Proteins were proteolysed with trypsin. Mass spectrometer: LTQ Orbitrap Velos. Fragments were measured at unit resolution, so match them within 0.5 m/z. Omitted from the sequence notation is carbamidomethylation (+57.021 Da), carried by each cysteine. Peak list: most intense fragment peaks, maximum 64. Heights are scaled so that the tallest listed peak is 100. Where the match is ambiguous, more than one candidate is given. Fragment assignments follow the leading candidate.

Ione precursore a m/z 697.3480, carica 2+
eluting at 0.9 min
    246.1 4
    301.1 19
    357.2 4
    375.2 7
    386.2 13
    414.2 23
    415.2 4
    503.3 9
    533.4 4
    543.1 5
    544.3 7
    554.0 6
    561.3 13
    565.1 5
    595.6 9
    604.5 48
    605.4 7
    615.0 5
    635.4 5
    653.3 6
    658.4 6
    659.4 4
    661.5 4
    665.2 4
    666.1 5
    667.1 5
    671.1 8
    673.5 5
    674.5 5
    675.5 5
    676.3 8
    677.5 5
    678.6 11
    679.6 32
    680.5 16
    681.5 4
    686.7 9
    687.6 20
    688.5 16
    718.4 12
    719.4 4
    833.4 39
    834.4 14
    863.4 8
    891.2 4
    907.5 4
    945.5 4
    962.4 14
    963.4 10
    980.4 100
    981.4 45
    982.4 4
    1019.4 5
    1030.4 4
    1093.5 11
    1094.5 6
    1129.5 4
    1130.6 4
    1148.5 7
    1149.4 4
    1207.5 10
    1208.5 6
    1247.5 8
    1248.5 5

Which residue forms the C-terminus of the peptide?
Lysine, symbol K.

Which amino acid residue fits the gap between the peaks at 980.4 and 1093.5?
For a gap of 113.1, the match is leucine or isoleucine (L/I), with residue mass 113.1.

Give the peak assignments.
246.1: y2+, 301.1: b3+, 357.2: y3-H2O+, 375.2: y3+, 386.2: a4+, 414.2: b4+, 415.2: b4+ iso1, 503.3: y5+, 533.4: a5+, 544.3: b5-NH3+, 561.3: b5+, 604.5: y6+ or y11++, 658.4: b6-H2O+, 676.3: b6+, 718.4: y7+, 719.4: y7+ iso1, 833.4: y8+, 834.4: y8+ iso1, 962.4: y9-H2O+, 980.4: y9+, 981.4: y9+ iso1, 1019.4: b10+, 1093.5: y10+, 1094.5: y10+ iso1, 1130.6: b11-H2O+, 1148.5: b11+, 1149.4: b11+ iso1, 1207.5: y11+, 1208.5: y11+ iso1, 1247.5: b12+, 1248.5: b12+ iso1

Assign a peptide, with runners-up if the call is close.
* SVNIFDNTGAEVK (confident)